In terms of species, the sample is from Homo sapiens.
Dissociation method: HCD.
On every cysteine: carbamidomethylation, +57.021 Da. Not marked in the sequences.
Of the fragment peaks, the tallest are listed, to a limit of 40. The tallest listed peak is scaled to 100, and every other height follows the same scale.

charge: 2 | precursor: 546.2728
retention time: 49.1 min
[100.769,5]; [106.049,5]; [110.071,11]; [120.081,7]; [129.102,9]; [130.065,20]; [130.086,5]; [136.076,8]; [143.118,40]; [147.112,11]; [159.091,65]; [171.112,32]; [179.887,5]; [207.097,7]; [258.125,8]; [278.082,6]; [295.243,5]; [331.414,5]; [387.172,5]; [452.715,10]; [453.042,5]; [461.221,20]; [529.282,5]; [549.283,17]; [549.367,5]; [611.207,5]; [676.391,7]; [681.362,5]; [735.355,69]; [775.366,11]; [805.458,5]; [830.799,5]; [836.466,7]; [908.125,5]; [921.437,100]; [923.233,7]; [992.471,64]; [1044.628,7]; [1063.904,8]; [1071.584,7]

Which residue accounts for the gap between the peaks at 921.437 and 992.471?
A difference of 71.034 is observed; it matches alanine (A), residue mass 71.037.

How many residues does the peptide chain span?
8 amino acid residues.

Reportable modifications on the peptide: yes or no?
Modifications to report: none.

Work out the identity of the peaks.
921.437 is y6+; 735.355 is y5+; 159.091 is imm. W; 992.471 is y7+; 143.118 is a2+; 171.112 is b2+; 461.221 is y6++; 258.125 is internal-AW; 207.097 is y2+; 106.049 is y1+; 681.362 is b5-H2O+

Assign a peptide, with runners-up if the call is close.
VAWWRWTS - 0.99

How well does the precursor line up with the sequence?
theoretical_mz=546.2747; error=-3.5 ppm.

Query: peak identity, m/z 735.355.
m/z 735.355 = y5+; the last 5 residues (WRWTS), charge 1+.

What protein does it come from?
Holocytochrome c-type synthase (HCCS, P53701), residues 261 to 268.